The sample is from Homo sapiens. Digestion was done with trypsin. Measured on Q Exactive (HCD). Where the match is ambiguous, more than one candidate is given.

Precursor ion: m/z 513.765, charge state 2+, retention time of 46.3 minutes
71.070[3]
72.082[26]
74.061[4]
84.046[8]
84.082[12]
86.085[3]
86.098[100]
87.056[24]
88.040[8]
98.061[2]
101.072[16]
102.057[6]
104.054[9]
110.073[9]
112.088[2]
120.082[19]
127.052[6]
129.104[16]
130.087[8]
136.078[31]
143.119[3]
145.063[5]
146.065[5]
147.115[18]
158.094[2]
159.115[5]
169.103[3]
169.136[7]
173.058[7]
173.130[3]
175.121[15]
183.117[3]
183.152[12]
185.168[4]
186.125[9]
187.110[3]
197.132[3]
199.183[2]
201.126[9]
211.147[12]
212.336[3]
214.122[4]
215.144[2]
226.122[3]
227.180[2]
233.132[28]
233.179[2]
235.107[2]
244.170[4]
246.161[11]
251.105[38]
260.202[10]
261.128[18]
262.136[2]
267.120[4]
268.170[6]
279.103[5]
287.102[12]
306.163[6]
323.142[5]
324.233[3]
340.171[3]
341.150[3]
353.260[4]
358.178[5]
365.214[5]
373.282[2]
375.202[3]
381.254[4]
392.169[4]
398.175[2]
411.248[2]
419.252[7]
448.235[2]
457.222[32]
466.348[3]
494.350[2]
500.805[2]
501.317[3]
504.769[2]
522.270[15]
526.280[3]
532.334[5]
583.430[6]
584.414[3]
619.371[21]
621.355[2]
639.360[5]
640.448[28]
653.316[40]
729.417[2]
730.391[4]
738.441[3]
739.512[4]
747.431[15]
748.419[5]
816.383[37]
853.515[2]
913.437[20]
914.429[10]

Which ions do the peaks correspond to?
86.098 is imm. L/I; 653.316 is y5; 816.383 is y6; 457.222 is y7²⁺; 136.078 is imm. Y; 913.437 is y7; 120.082 is imm. F; 175.121 is y1; 522.270 is y4; 183.152 is a2; 211.147 is b2; 246.161 is y2; 104.054 is imm. M; 84.046 is imm. E-H2O; 102.057 is imm. E; 358.178 is y3-NH3; 392.169 is int(PYM); 375.202 is y3; 158.094 is y1-NH3; 112.088 is imm. R-NH3

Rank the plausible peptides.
{"IPYMFEAR": 0.99}

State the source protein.
Staphylococcal nuclease domain-containing protein 1 (SND1, Q7KZF4), residues 396 to 403.

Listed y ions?
y1, y2, y3, y4, y5, y6 and y7.